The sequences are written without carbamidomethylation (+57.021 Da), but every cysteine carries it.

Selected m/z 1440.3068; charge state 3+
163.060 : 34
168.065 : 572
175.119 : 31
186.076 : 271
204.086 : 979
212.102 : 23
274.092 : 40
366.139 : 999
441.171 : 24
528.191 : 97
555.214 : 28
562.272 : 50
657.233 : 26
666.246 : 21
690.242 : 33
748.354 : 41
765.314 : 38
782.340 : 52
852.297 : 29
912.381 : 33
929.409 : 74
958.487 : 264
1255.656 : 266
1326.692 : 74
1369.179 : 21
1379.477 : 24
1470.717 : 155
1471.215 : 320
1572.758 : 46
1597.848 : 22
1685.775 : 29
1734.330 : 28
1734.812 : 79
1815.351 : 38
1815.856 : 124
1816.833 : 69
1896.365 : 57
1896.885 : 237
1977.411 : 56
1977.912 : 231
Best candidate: NPNNDQVFPNGTLAPSIPIWGGSWR plus an N-glycan near 1582 Da; its composition is open
Confidence: highly likely
Observed mass: 4317.899 Da
Peak annotations:
163.060 : 34 <?>
168.065 : 572 <ox HexNAc-2H2O>
175.119 : 31 <y1+>
186.076 : 271 <ox HexNAc-H2O>
204.086 : 979 <ox HexNAc>
212.102 : 23 <b2+>
274.092 : 40 <?>
366.139 : 999 <ox HexHexNAc>
441.171 : 24 <int(PNND)>
528.191 : 97 <ox Hex2HexNAc>
555.214 : 28 <b5+>
562.272 : 50 <y5+>
657.233 : 26 <?>
666.246 : 21 <b6-NH3+>
690.242 : 33 <?>
748.354 : 41 <y6+>
765.314 : 38 <b7-NH3+>
782.340 : 52 <b7+>
852.297 : 29 <?>
912.381 : 33 <b8-NH3+>
929.409 : 74 <b8+>
958.487 : 264 <y8+>
1255.656 : 266 <y11+>
1326.692 : 74 <y12+>
1369.179 : 21 <Y0++>
1379.477 : 24 <?>
1470.717 : 155 <Y1++>
1471.215 : 320 <Y1++ isotope>
1572.758 : 46 <?>
1597.848 : 22 <y15+>
1685.775 : 29 <?>
1734.330 : 28 <?>
1734.812 : 79 <?>
1815.351 : 38 <?>
1815.856 : 124 <?>
1816.833 : 69 <?>
1896.365 : 57 <?>
1896.885 : 237 <?>
1977.411 : 56 <?>
1977.912 : 231 <?>

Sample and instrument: Peptides were generated by digestion with trypsin. Peptide fragmentation: HCD.